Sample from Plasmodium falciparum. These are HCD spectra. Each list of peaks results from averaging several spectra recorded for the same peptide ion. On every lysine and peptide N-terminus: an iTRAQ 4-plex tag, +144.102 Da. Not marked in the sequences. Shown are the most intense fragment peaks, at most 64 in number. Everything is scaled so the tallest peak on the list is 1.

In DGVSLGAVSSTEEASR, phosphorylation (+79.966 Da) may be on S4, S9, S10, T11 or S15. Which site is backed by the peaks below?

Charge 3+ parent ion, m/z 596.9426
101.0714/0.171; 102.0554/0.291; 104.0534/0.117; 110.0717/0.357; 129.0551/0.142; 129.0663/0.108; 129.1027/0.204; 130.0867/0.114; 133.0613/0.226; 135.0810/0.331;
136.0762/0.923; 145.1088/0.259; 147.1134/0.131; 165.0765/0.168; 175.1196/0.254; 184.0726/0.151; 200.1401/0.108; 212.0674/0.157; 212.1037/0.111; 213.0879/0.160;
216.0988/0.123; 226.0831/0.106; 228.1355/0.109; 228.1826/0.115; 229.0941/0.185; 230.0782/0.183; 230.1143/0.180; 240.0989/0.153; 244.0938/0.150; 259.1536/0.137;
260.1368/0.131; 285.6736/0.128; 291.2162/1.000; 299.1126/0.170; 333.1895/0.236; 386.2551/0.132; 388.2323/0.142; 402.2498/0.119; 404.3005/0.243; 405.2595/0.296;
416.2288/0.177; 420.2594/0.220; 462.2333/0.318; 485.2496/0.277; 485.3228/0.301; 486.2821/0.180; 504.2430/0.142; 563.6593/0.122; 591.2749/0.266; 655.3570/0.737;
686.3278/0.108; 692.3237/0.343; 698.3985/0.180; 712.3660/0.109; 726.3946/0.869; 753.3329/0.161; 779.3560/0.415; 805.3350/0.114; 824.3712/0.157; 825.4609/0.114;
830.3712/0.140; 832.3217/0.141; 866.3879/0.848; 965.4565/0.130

site: S4 | peptide: DGVS(ph)LGAVSSTEEASR. S4 fits b6 at 753.3329, b7 at 824.3712 and y8 at 866.3879; the alternative, S9, fails to. S4 fits b6 at 753.3329, y7 at 779.3560 and y8 at 866.3879; the alternative, S10, fails to. y6 at 692.3237, y7 at 779.3560 and y8 at 866.3879 can be matched with the modification on S4, but not with it on T11.

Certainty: 99%
Peak identities:
175.1196 y1
333.1895 y3
462.2333 y4
591.2749 y5
692.3237 y6
779.3560 y7
866.3879 y8
965.4565 y9
260.1368 b1
416.2288 b3
753.3329 b6
824.3712 b7
485.2496 b4-H3PO4
655.3570 b6-H3PO4
726.3946 b7-H3PO4
825.4609 b8-H3PO4
388.2323 a3
228.1355 internal GAV
102.0554 imm(E)
145.1088 whole tag